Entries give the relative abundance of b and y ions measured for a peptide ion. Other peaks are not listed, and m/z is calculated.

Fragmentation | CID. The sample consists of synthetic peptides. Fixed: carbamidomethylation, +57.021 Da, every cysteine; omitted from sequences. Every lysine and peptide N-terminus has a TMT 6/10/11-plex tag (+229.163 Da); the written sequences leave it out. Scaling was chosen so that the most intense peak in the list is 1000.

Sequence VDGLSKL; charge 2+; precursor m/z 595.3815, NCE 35
m/z 746.497 (I=1000) <y5>
m/z 444.266 (I=960) <b2>
m/z 861.524 (I=440) <y6>
m/z 529.834 (I=370) <b6 2+>
m/z 576.392 (I=190) <y3>
m/z 329.239 (I=180) <b1>
m/z 614.371 (I=110) <b4>
m/z 501.287 (I=90) <b3>
m/z 489.360 (I=80) <y2>
m/z 689.476 (I=60) <y4>
m/z 701.403 (I=60) <b5>

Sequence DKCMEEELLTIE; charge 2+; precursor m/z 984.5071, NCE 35
m/z 803.915 (I=1000) <b9 2+>
m/z 747.373 (I=804) <b8 2+>
m/z 854.439 (I=607) <b10 2+>
m/z 690.831 (I=339) <b7 2+>
m/z 975.488 (I=250) <y8>
m/z 910.981 (I=179) <b11 2+>
m/z 846.445 (I=107) <y7>
m/z 862.486 (I=71) <b3>
m/z 345.197 (I=54) <b1>
m/z 626.309 (I=54) <b6 2+>
m/z 1106.529 (I=54) <y9>
m/z 702.455 (I=36) <b2>
m/z 1251.611 (I=36) <b6>
m/z 1493.738 (I=36) <b8>
m/z 1623.817 (I=36) <y11>
m/z 1122.569 (I=18) <b5>
m/z 1266.559 (I=18) <y10>
m/z 1606.822 (I=18) <b9>

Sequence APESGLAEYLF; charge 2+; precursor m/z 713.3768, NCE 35
m/z 984.520 (I=1000) <b8>
m/z 1147.583 (I=692) <b9>
m/z 527.303 (I=308) <b3>
m/z 784.440 (I=308) <b6>
m/z 855.477 (I=308) <b7>
m/z 1125.546 (I=308) <y10>
m/z 279.170 (I=231) <y2>
m/z 301.207 (I=231) <b1>
m/z 642.313 (I=231) <y5>
m/z 442.234 (I=154) <y3>
m/z 571.276 (I=154) <y4>
m/z 614.335 (I=154) <b4>
m/z 671.356 (I=154) <b5>
m/z 899.451 (I=77) <y8>